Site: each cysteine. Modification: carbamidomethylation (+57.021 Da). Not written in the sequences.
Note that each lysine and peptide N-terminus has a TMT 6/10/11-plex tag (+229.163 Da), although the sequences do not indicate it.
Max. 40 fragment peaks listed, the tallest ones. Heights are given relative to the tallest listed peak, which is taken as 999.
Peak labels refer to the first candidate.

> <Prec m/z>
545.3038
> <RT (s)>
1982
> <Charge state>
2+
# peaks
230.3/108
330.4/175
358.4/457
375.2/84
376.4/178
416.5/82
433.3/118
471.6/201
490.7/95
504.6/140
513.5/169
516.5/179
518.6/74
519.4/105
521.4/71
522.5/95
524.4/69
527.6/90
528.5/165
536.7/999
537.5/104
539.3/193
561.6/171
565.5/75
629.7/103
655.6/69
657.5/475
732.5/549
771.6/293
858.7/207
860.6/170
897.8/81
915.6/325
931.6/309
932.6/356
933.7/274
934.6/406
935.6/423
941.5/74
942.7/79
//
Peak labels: 433.3 (y4), 732.5 (y6 +WL), 358.4 (b1 +Q), 657.5 (b3 +WL), 771.6 (b4 +N), 858.7 (b5 +S), 915.6 (b6 +G), 528.5 (y5-H2O), 330.4 (a1), 516.5 (a2), 536.7 (parent-H2O++)
Best match: QWLNSGR
Chance of being right: 90%
PTMs: only the fixed ones
Chemical formula: C45[13C]4H77N14[15N]O13
Monoisotopic mass: 1088.5930 Da
Error: +0.1 ppm
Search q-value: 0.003
Protein: Protein phosphatase 1 regulatory subunit 12B (Ppp1r12b, Q8BG95)
Taxon: Mus musculus
Precursor neutral mass: 1088.593 Da

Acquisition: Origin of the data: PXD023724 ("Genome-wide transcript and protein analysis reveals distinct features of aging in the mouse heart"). Sample organism: Mus musculus. The sample: strain: Diversity Outbred; material: heart; mixed in run: 10 mice of ages 6, 12 and 18 months, both sexes. Digestion: trypsin. Mass spectrometer: Orbitrap Fusion. Fragmentation method: CID. The fragment scans are low resolution (about ±0.5 m/z).